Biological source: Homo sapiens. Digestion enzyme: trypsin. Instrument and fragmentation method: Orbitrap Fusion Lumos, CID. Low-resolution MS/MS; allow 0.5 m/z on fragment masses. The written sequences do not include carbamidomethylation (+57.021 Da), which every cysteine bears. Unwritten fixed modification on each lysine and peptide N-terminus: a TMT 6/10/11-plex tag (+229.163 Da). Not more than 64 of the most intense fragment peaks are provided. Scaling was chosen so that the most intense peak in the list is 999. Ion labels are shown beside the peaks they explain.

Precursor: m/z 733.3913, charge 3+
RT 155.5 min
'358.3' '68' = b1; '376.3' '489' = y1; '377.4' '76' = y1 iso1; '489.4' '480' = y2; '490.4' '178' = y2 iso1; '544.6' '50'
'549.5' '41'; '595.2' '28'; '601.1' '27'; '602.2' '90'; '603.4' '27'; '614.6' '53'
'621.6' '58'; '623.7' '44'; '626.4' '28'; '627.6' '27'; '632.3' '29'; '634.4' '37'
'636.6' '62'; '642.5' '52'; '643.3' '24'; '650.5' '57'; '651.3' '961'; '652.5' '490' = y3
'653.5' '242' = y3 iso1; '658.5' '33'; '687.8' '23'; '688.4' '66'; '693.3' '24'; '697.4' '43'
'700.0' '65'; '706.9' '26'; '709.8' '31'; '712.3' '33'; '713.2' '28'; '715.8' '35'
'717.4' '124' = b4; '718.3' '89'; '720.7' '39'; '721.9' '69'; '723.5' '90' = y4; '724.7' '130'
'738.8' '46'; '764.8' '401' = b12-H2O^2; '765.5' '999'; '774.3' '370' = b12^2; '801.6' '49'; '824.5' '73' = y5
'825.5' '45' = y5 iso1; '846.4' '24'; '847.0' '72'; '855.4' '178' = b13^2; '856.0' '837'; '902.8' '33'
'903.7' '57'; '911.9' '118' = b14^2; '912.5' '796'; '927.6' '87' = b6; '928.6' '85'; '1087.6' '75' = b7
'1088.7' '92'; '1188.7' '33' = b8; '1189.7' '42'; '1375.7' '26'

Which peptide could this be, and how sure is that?
QPFDPICTGETAYLK (99%)

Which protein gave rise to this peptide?
AP-5 complex subunit mu-1 (AP5M1, Q9H0R1), residues 417 to 431.

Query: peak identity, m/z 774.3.
What appears at m/z 774.3 is b12^2, namely the first 12 residues (QPFDPICTGETA), charge 2+.

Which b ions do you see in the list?
b1, b4, b6, b7, b8, b12, b13 and b14.

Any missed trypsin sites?
No missed cleavages.